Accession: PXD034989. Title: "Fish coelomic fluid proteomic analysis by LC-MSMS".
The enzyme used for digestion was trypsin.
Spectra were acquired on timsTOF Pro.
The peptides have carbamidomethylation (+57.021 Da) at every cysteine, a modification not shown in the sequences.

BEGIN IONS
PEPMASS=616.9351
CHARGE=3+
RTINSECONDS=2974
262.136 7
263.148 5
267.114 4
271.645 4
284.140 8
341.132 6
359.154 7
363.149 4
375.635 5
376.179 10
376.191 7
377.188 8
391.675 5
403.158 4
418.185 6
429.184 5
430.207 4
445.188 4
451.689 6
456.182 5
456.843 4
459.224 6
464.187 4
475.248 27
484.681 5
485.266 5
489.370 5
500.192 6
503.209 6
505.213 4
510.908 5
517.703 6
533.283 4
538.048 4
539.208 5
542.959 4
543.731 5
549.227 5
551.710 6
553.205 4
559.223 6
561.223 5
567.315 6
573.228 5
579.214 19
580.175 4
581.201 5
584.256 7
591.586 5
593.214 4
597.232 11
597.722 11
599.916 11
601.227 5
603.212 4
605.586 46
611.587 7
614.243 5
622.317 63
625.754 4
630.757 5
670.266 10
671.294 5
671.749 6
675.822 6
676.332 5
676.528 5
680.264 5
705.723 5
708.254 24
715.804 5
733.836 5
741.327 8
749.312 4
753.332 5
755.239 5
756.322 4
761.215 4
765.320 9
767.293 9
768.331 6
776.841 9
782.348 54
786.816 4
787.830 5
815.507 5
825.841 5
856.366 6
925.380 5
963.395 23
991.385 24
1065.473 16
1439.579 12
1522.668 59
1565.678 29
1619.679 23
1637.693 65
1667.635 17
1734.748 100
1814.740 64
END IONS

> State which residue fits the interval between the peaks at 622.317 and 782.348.
Subtraction gives 160.031, which matches the residue mass of cysteine (C) with carbamidomethylation (160.031).

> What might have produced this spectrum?
1. NPDGDREPWCFVNDK | 99%

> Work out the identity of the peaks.
262.14 y2 | 376.18 y3 | 475.25 y4 | 622.32 y5 | 782.35 y6 | 391.68 y6(2+) | 1065.47 y8 | 675.82 y10(2+) | 1522.67 y12 | 1637.69 y13 | 1734.75 y14 | 614.24 b10(2+) | 359.15 y3-NH3 | 765.32 y6-NH3 | 753.33 y12-NH3(2+) | 1619.68 y13-H2O | 767.29 b7-NH3 | 284.14 internal PW

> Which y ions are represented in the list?
y2, y3, y4, y5, y6, y8, y10, y12, y13 and y14.

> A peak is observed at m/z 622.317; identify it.
The ion at m/z 622.317 is y5, corresponding to the last 5 residues (FVNDK), charge 1+.

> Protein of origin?
Neurotrypsin (LOC113073776, A0A6P6N1V8, Carassius auratus), residues 246 to 260.

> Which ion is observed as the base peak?
m/z 1734.748 is assigned as y14, that is, the last 14 residues (PDGDREPWCFVNDK), charge 1+.